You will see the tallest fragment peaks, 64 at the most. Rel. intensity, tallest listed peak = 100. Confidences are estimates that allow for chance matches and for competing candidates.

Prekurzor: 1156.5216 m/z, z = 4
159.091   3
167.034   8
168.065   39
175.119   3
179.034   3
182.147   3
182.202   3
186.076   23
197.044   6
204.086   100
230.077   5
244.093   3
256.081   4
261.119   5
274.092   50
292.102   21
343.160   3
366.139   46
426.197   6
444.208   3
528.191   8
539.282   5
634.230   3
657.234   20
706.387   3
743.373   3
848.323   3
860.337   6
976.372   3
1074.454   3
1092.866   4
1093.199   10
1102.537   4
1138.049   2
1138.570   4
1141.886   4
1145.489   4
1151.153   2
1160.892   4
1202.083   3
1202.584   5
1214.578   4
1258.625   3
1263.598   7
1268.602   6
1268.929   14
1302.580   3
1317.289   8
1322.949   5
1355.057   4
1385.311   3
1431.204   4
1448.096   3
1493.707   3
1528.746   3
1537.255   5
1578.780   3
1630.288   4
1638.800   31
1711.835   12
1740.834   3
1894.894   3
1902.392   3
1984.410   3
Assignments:
- HexNAc oxonium, 204.086
- HexHexNAc oxonium, 366.139
- HexNAc-2H2O oxonium, 168.065
- Y1++, 1638.800
- HexNAc-H2O oxonium, 186.076
- Y4+++ M+1, 1268.929
- Y1+Fuc++, 1711.835
- Y1+++ M+1, 1093.199
- Hex2HexNAc oxonium, 528.191
- Y4+++, 1268.602
- Y0++, 1537.255
- y22++ M+1, 1202.584
- Y1+++, 1092.866
- Y3+++, 1214.578
- y20++, 1102.537
- imm(W), 159.091
- internal-GEG, 244.093
- y23++, 1258.625
- y22++, 1202.083
- Y4++, 1902.392
- y1, 175.119
- y6, 706.387
- y21++, 1138.049
Candidate sequences:
1. VNGTWLQAGVVSWGEGC[Carbamidomethyl]AQPNRPGIYTR carrying about 1550 Da of N-glycan of unsettled composition 90%
Measured neutral mass: 4622.057 Da

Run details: Protease: trypsin. Ion dissociation was performed by HCD.